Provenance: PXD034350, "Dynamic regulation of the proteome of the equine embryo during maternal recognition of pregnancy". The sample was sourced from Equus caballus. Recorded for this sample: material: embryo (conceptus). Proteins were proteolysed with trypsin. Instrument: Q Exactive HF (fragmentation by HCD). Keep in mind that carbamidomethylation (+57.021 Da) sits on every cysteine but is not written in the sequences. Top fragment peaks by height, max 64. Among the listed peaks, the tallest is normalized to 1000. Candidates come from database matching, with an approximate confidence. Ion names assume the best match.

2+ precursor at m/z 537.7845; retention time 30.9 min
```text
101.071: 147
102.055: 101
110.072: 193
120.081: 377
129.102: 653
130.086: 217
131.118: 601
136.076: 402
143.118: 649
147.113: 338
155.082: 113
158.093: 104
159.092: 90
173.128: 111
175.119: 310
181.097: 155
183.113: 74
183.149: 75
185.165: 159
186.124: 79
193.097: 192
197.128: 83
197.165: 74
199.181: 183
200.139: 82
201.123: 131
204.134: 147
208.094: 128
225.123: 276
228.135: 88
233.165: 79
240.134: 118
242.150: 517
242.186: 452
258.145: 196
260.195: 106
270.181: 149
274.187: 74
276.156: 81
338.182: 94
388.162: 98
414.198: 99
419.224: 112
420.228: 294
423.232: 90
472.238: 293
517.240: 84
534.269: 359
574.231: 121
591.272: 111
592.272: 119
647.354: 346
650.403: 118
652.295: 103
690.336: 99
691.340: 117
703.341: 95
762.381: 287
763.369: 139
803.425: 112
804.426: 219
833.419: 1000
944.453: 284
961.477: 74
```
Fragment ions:
101.07	Q immonium
129.10	y1-H2O
130.09	y1-NH3
147.11	y1
225.12	b2-NH3
242.15	b2
242.19	y2-H2O
260.20	y2
388.16	LNC internal
414.20	ADLN internal
420.23	y3
472.24	y8-H2O++
517.24	y4-NH3
534.27	y4
647.35	y5
762.38	y6
833.42	y7
944.45	y8-NH3
961.48	y8
Interpretation: LQADLNCIK
Probability: 50%
Runners-up: LQADLNCLK (confidence 50%)
Neutral mass: 1073.554 Da